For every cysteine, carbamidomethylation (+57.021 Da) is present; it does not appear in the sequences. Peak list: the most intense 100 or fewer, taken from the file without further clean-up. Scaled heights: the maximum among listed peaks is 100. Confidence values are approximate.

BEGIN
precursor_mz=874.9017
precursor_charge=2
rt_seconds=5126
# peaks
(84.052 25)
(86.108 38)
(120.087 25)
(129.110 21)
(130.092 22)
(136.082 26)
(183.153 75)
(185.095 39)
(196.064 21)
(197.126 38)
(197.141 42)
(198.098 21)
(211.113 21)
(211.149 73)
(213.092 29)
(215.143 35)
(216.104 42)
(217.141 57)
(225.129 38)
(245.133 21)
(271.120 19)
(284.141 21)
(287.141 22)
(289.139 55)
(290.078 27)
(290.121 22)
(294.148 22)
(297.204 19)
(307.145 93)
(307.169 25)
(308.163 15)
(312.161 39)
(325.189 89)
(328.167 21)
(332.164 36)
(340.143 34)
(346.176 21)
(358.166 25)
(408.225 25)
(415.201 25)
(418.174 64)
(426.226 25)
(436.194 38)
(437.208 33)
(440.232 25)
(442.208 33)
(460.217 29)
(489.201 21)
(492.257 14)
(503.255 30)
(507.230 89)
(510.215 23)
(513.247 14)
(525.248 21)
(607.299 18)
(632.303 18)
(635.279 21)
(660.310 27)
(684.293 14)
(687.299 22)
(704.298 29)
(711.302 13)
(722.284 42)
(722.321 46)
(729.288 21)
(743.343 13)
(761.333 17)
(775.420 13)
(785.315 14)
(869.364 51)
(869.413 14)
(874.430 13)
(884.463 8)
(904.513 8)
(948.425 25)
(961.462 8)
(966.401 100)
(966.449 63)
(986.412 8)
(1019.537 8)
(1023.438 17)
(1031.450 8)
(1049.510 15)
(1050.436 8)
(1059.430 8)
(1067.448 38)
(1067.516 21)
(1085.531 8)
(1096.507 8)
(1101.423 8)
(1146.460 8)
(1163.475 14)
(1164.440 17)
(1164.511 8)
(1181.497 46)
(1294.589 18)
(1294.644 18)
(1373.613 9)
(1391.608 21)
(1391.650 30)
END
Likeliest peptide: ELDPLNTPFSQAECK, firm, 99%
Theoretical neutral mass: 1747.8087 Da
Matched intensity: 45%
Bonds covered: 11 of 14
Neutral mass: 1747.789 Da
Residues the ladder does not order: E1-D3, C14-K15
Fragment ions: 130.092 = y1-NH3, 215.143 = a2, 225.129 = b2-H2O, 287.141 = int(SQA), 289.139 = y2-H2O, 290.121 = y2-NH3, 307.145 = y2, 325.189 = int(PLN), 328.167 = int(TPF-H2O), 332.164 = int(PFS), 340.143 = b3-H2O, 346.176 = int(TPF), 358.166 = b3, 418.174 = y3-H2O, 436.194 = y3, 437.208 = b4-H2O, 460.217 = int(NTPF), 489.201 = y4-H2O, 507.230 = y4, 525.248 = y9-H2O^2, 635.279 = y5, 660.310 = int(PFSQAE), 704.298 = y6-H2O, 722.321 = y6, 869.364 = y7, 948.425 = y8-H2O, 966.449 = y8, 1049.510 = y9-H2O, 1050.436 = y9-NH3, 1067.516 = y9, 1096.507 = b10-H2O, 1163.475 = y10-H2O, 1164.511 = y10-NH3, 1181.497 = y10, 1294.589 = y11, 1373.613 = y12-H2O, 1391.650 = y12

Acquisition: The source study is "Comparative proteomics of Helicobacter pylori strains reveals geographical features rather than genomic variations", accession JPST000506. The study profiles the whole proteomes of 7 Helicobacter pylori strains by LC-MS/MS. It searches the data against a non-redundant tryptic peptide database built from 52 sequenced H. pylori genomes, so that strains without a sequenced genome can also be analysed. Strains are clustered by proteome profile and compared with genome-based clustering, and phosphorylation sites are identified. Experimental condition: organism: Helicobacter pylori. Protein cleavage by trypsin.